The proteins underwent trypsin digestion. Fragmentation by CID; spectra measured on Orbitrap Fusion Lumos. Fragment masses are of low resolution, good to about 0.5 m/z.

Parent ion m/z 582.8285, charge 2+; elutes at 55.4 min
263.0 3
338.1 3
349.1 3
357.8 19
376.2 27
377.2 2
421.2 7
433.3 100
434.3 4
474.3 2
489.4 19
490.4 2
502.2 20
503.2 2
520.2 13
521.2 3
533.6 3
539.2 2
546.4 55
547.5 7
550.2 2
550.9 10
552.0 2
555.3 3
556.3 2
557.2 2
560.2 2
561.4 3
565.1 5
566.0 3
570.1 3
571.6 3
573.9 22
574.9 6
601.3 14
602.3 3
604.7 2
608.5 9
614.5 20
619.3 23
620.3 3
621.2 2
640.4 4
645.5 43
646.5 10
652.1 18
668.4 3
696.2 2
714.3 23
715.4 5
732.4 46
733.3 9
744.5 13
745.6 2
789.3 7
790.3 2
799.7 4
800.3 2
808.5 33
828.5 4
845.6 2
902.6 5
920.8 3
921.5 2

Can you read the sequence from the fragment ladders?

The precursor m/z of 582.8285 at charge 2+ translates to a neutral mass of 1163.642 Da.

y ladder (C-terminus first), start = water + proton (19.018):
y1 376.2: +357.2 = K(+229.16)
y2 433.3: +57.1 = G
y3 546.4: +113.1 = L/I
y4 645.5: +99.1 = V
y5 744.5: +99.0 = V
y6 845.6: +101.1 = T
y7 902.6: +57.0 = G
The last y ion falls 262.0 short of MH+, which corresponds to a gap that fits D + F, or D + M(+15.99), or M + M, or V + Y (order open)

b ions in order from the N-terminus, measured from a proton (1.007):
b2 263.0: +262.0 = a gap that fits D + F, or D + M(+15.99), or M + M, or V + Y (order open)
b4 421.2: +158.2 = a gap that fits A + S, or G + T (order open)
b5 520.2: +99.0 = V
b6 619.3: +99.1 = V
b7 732.4: +113.1 = L/I
b8 789.3: +56.9 = G
Difference between MH+ less water and the last b ion: 357.3 = K(+229.16)

Partial sequence: <262.0>GTVVLGK[TMT6plex]. L = Leu or Ile.

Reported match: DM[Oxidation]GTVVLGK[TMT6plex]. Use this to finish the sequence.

Gap 262.0 -> DM[Oxidation] (262.062)
Peptide mass: 1163.642 Da (calculated).

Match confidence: secure, 99%
Fragment matches:
376.2,y1
433.3,y2
546.4,y3
645.5,y4
744.5,y5
845.6,y6
902.6,y7
263.0,b2
421.2,b4
520.2,b5
619.3,b6
732.4,b7
789.3,b8
828.5,y6-NH3
502.2,b5-H2O
601.3,b6-H2O
714.3,b7-H2O
573.9,parent-H2O++
377.2,y1 13C
434.3,y2 13C
521.2,b5 13C
547.5,y3 13C
602.3,b6-H2O 13C
620.3,b6 13C
646.5,y4 13C
715.4,b7-H2O 13C
733.3,b7 13C
745.6,y5 13C
790.3,b8 13C